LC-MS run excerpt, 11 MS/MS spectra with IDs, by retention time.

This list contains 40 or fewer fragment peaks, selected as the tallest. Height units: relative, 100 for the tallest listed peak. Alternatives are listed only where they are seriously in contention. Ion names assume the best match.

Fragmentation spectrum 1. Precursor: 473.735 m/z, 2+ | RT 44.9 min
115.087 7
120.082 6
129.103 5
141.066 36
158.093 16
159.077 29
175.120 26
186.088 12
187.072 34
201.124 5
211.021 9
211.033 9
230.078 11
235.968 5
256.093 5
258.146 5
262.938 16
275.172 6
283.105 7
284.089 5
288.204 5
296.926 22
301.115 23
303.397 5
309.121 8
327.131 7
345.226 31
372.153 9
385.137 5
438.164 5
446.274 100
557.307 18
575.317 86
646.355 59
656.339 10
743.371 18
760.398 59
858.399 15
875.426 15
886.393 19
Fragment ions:
mz,ion
175.120,y1
288.204,y2
345.226,y3
446.274,y4
575.317,y5
646.355,y6
760.398,y7
875.426,y8
187.072,b2
301.115,b3
372.153,b4
158.093,y1-NH3
557.307,y5-H2O
743.371,y7-NH3
858.399,y8-NH3
283.105,b3-H2O
284.089,b3-NH3
159.077,a2
186.088,int NA
230.078,int DN
Peptide call: ADNAETGLR
ID confidence: 99%

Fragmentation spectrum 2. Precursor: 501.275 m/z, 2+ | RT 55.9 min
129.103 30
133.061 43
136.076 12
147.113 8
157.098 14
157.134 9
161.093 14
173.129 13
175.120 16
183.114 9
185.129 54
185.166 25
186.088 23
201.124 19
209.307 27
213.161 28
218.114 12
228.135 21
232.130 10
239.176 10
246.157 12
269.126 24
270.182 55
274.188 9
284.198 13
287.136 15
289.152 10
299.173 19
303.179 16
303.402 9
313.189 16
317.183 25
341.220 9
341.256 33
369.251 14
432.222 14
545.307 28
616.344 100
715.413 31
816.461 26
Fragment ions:
mz,ion
175.120,y1
246.157,y2
303.179,y3
432.222,y4
545.307,y5
616.344,y6
715.413,y7
816.461,y8
186.088,b2
287.136,b3
269.126,b3-H2O
284.198,int VAI
Peptide call: ANTVAIEGAR
ID confidence: 99%

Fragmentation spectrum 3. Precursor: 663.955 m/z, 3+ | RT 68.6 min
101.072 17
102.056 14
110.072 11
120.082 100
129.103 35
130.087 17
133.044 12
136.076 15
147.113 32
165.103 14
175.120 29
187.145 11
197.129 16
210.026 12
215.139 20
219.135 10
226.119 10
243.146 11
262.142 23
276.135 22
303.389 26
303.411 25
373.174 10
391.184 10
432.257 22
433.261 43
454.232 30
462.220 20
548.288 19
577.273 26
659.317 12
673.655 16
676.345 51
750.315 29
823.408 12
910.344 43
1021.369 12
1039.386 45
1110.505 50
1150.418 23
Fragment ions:
mz,ion
147.113,y1
262.142,y2
391.184,y3
462.220,y4
750.315,y6
910.344,y7
1039.386,y8
243.146,b2
577.273,b5
676.345,b6
823.408,b7
129.103,y1-H2O
130.087,y1-NH3
373.174,y3-H2O
1021.369,y8-H2O
1150.418,y9-NH3
226.119,b2-NH3
659.317,b6-NH3
276.135,int FQ
101.072,Imm-Q
102.056,Imm-E
120.082,Imm-F
133.044,Imm-C(cam)
136.076,Imm-Y
Peptide call: NKYNGVFQEC(+57.02)C(+57.02)QAEDK
ID confidence: 99%

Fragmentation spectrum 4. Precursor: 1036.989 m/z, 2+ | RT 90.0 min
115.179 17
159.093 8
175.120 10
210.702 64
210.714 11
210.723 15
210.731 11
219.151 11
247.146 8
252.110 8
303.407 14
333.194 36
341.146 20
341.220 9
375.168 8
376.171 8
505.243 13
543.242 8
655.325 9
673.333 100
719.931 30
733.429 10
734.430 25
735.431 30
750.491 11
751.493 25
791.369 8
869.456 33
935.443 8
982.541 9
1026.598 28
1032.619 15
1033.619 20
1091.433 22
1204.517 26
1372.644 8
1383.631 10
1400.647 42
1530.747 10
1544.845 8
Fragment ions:
mz,ion
333.194,y2
505.243,y4
673.333,y6
869.456,y8
982.541,y9
1530.747,y14
252.110,b3
543.242,b6
1091.433,b11
1204.517,b12
1400.647,b14
655.325,y6-H2O
1372.644,a14
341.146,int PAGD
159.093,Imm-W
Peptide call: GGHGPHSTMNDLPVPAGDWK
ID confidence: 90%

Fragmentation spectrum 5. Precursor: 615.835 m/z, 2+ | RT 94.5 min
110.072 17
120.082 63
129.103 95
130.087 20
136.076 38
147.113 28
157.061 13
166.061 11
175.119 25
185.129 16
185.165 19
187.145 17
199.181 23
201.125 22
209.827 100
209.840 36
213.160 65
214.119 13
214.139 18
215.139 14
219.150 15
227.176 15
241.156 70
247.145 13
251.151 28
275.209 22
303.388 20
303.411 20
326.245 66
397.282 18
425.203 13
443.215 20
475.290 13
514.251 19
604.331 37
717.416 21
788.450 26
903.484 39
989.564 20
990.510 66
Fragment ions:
mz,ion
147.113,y1
275.209,y2
475.290,y4
604.331,y5
717.416,y6
788.450,y7
903.484,y8
990.510,y9
241.156,b2
443.215,b4
514.251,b5
129.103,y1-H2O
130.087,y1-NH3
425.203,b4-H2O
213.160,a2
Peptide call: (+27.99)-VLSDAIEAEKK
ID confidence: 85%

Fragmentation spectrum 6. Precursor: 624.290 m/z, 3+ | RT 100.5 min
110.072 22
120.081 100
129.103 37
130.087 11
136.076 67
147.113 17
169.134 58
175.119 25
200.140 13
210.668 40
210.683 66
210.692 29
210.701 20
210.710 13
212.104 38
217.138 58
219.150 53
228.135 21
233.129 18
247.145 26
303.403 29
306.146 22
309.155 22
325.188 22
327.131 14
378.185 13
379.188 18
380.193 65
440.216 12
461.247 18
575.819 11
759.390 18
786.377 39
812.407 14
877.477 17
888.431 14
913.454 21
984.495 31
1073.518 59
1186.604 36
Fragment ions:
mz,ion
175.119,y1
812.407,y8
913.454,y9
984.495,y10
247.145,b2
219.150,a2
306.146,int TGF
110.072,Imm-H
120.081,Imm-F
Peptide call: VFVDEC(+57.02)HATGFFGATGR
ID confidence: 90%

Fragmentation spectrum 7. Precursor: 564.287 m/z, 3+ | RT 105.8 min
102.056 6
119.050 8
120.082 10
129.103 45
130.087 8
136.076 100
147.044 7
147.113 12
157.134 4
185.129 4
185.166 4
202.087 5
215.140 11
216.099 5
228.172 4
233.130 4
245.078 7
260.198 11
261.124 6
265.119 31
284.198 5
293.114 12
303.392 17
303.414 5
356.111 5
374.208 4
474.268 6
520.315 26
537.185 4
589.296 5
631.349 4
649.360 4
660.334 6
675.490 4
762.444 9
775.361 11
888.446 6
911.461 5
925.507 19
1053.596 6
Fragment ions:
mz,ion
147.113,y1
260.198,y2
520.315,y4
649.360,y5
762.444,y6
925.507,y7
1053.596,y8
293.114,b2
537.185,b4
129.103,y1-H2O
130.087,y1-NH3
631.349,y5-H2O
265.119,a2
228.172,int VK
233.130,int PY-CO
245.078,int ED
261.124,int PY
374.208,int PYL
102.056,Imm-E
136.076,Imm-Y
Peptide call: YEEDVKYLEPYLK as its M+2 isotope
ID confidence: 99%

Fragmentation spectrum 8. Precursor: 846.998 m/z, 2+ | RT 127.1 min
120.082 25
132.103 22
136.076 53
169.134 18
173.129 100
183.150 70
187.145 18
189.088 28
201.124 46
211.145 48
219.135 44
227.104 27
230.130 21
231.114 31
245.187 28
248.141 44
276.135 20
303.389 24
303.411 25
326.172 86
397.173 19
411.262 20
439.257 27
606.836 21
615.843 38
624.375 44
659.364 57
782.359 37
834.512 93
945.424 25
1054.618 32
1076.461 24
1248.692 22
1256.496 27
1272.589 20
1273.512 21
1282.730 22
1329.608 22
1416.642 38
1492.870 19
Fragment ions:
mz,ion
132.103,y1
245.187,y2
659.364,y6
1054.618,y10
1282.730,y12
1492.870,y14
201.124,b2
411.262,b4
173.129,a2
326.172,int PLD
439.257,int PLDI
624.375,int PLDIGK
Peptide call: TVPLDIGKPIPESTLL
ID confidence: 90%

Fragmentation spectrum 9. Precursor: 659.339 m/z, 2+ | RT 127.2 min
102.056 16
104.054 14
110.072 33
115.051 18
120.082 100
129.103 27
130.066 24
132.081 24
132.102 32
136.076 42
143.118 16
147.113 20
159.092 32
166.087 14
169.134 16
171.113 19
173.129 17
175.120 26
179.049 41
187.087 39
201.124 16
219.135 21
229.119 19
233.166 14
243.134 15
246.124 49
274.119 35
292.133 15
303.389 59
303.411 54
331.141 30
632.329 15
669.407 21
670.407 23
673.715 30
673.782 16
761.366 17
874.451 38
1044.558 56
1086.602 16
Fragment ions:
mz,ion
147.113,y1
632.329,y6
761.366,y7
874.451,y8
1044.558,y10
274.119,b2
331.141,b3
129.103,y1-H2O
201.124,y2-NH3
246.124,a2
102.056,Imm-E
159.092,Imm-W
Peptide call: SWGLLEDIDAAK
ID confidence: 99%

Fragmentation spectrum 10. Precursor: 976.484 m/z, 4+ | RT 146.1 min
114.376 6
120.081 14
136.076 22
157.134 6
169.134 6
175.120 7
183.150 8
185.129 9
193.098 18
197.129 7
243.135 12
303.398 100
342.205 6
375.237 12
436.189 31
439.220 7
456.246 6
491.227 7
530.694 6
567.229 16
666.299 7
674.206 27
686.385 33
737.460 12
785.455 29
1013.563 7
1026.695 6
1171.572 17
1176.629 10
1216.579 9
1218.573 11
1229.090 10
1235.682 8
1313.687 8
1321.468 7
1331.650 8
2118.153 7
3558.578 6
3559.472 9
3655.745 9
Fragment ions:
mz,ion
175.120,y1
375.237,y3
686.385,y6
785.455,y7
1013.563,y9
1176.629,y10
1313.687,y11
1171.572,y20^2
1229.090,y21^2
1218.573,b12
1331.650,b13
193.098,a2
342.205,int LLD
456.246,int PSSAL
120.081,Imm-F
136.076,Imm-Y
Peptide call: GYQGDPSSALLELLDPEQNANFLDHYLDVPVDLSR as its M+2 isotope
ID confidence: 90%

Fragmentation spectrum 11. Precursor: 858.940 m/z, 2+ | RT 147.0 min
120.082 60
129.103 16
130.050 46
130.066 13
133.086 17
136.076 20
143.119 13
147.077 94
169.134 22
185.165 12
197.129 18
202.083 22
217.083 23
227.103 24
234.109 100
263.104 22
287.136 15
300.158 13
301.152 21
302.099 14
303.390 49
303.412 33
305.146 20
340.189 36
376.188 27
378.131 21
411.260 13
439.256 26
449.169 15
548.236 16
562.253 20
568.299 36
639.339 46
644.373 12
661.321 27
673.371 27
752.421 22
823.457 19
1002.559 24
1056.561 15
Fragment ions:
mz,ion
147.077,y1
234.109,y2
305.146,y3
1056.561,y10
548.236,b5
661.321,b6
130.050,y1-NH3
217.083,y2-NH3
287.136,y3-H2O
143.119,a2
300.158,int VEA
302.099,int ADD
340.189,int LPE
376.188,int DFL
378.131,int DDF
439.256,int PELV
449.169,int ADDF
568.299,int PELVE
639.339,int PELVEA
120.082,Imm-F
Peptide call: VADDFLPELVEALASQ
ID confidence: 90%

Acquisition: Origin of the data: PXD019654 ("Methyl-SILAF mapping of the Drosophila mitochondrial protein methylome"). The sample is from Drosophila melanogaster. The sample was digested using trypsin. Spectra were acquired by HCD fragmentation.